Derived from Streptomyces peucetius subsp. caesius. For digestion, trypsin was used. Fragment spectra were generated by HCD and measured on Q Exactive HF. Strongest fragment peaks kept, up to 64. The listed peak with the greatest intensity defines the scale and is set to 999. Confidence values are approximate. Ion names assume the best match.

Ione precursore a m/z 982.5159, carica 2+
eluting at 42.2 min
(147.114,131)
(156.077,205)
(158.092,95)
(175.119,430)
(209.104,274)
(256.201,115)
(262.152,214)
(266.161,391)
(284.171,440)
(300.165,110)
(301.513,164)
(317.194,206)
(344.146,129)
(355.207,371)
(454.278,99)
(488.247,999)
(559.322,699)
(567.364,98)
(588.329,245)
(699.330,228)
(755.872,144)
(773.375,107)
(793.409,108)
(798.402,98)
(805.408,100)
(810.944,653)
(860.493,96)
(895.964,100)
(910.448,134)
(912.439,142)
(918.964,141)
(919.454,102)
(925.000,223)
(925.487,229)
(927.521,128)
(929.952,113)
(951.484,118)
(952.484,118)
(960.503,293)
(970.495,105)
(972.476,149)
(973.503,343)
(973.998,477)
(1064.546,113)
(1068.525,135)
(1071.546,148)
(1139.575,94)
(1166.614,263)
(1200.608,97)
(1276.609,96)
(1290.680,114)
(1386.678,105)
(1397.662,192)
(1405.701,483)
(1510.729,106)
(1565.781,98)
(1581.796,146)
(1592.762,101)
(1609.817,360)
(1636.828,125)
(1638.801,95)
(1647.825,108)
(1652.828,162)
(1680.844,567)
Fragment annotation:
* 175.119 = y1 +R
* 317.194 = y3 +AA
* 559.322 = y5 +LE
* 970.495 = y10
* 1166.614 = y12 +PV
* 810.944 = y17^2+
* 925.000 = y19^2+ +LD
* 344.146 = b3 +DLD
* 798.402 = b8
* 1290.680 = b14
* 1405.701 = b15 +D
* 1647.825 = b17 +LE
* 158.092 = y1-17
* 300.165 = y3-17
* 952.484 = y10-18
* 973.503 = parent-18^2+
* 973.998 = parent-17^2+
Best candidate: DLDAAGVRPVAGPADLEAAR
Conf.: 90%
Modifications: none | Formula: C83H138N26O29 | Theoretical neutral mass: 1963.0123 Da | Precursor error: +2.5 ppm | Cleavages seen: 8 of 19 | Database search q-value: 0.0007 | Precursor neutral mass: 1963.017 Da | Order not shown by the fragments: L2-D3, A4-R8, P9-V10, A11-A14, L16-E17
Further peaks fit a co-eluting peptide: TPEEVRAEGVAEELVAHK [z=2] - y1 147.114, y2 284.171, y3 355.207, y4 454.278, y5 567.364, b8 912.439, b10 1068.525, b11 1139.575, b13 1397.662, b14 1510.729, b15 1609.817, b16 1680.844